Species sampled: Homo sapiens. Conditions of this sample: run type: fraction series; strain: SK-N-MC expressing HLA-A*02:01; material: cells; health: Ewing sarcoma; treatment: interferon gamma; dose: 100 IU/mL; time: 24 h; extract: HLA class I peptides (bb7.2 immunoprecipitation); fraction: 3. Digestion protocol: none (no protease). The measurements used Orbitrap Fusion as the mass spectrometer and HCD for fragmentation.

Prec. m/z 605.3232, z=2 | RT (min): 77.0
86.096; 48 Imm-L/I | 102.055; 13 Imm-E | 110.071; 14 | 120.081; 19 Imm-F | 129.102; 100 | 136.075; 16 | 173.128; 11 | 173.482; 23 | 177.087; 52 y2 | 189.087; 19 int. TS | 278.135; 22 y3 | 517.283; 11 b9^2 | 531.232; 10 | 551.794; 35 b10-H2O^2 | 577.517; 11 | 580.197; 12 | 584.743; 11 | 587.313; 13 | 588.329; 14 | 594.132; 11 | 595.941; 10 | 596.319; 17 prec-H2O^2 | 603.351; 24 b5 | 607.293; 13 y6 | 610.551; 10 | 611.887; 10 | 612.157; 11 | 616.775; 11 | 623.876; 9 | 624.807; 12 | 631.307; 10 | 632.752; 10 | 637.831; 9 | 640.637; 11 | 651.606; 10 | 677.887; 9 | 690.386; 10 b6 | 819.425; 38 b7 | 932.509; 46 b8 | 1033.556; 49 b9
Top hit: KLFDVSEITSA
Reliability: 99%
Alternative assignments: n/a
Calculated monoisotopic mass: 1208.6289 Da
Explained intensity: 52%
Bonds covered: 5 of 10
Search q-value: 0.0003
Source protein: La-related protein 1B (LARP1B, Q659C4)
Protein positions: 570-580